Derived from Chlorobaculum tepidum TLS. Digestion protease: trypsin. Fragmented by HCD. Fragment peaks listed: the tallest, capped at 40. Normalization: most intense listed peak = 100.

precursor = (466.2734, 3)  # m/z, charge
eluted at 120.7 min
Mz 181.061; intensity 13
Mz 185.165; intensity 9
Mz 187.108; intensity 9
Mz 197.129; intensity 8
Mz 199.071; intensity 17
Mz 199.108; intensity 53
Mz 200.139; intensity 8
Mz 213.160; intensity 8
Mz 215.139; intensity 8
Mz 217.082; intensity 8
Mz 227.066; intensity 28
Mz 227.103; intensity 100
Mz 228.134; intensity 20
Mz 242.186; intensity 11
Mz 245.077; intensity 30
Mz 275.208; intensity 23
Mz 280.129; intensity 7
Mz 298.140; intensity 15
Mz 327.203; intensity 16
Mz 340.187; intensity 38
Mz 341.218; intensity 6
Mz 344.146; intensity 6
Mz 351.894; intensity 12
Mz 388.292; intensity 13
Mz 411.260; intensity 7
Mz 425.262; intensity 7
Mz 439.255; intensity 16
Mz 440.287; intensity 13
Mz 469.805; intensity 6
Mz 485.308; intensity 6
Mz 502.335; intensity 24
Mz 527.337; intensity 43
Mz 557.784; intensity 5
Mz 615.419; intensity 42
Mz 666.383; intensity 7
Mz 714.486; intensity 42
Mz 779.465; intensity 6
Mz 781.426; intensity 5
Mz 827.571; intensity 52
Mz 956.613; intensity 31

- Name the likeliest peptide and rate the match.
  {"EDVPEIVLNLKK": 0.99}

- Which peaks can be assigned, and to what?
  185.165 int IV-CO; 197.129 int VP; 199.108 int PE-CO; 200.139 int LN-CO; 213.160 int IV; 217.082 a2; 227.066 b2-H2O; 227.103 int PE; 228.134 int LN; 242.186 int LK; 245.077 b2; 275.208 y2; 327.203 int VLN; 340.187 int PEI; 341.218 int LNL; 344.146 b3; 351.894 y9+++; 388.292 y3; 439.255 int VPEI; 440.287 int IVLN; 469.805 y8-H2O++; 485.308 y4-NH3; 502.335 y4; 527.337 y9++; 615.419 y5; 666.383 int PEIVLN; 714.486 y6; 827.571 y7; 956.613 y8